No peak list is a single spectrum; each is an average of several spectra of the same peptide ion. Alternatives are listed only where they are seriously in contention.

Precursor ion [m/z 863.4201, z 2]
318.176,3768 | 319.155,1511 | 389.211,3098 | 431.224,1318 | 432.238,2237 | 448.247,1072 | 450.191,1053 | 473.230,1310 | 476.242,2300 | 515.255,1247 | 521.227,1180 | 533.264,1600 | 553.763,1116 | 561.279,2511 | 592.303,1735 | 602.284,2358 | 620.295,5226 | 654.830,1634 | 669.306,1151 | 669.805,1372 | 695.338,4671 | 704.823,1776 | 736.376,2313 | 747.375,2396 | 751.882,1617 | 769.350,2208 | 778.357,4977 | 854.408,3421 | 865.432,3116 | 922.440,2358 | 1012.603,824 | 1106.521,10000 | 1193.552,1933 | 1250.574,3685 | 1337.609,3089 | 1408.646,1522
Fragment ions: y3 +DGK = 319.155 | y4 +L = 432.238 | y5 +E = 561.279 | y7 +SV = 747.375 | y10 +PFD = 1106.521 | y10++ = 553.763 | y11 +S = 1193.552 | y12 +G = 1250.574 | y13 +S = 1337.609 | y13++ = 669.306 | y14 +A = 1408.646 | y14++ = 704.823 | y15++ +F = 778.357 | b3 +AVF = 318.176 | b4 +A = 389.211 | b5 +S = 476.242 | b6 +G = 533.264 | b7 +S = 620.295 | y15-H2O++ = 769.350 | b6-H2O = 515.255 | b7-H2O = 602.284 | a5 = 448.247 | a7 = 592.303 | precursor-H2O++ = 854.408 | y13++ 13C = 669.805
Peptide: AVFASGSPFDSVELDGK
Estimated confidence: 99%
Also possible: none in contention
Matched intensity: 76%; Stretches of unproven order: A1-V2, P8-D10, S11-V12, D15-K17

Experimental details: Sample source (organism): Zea mays. Which fragmentation method? CID.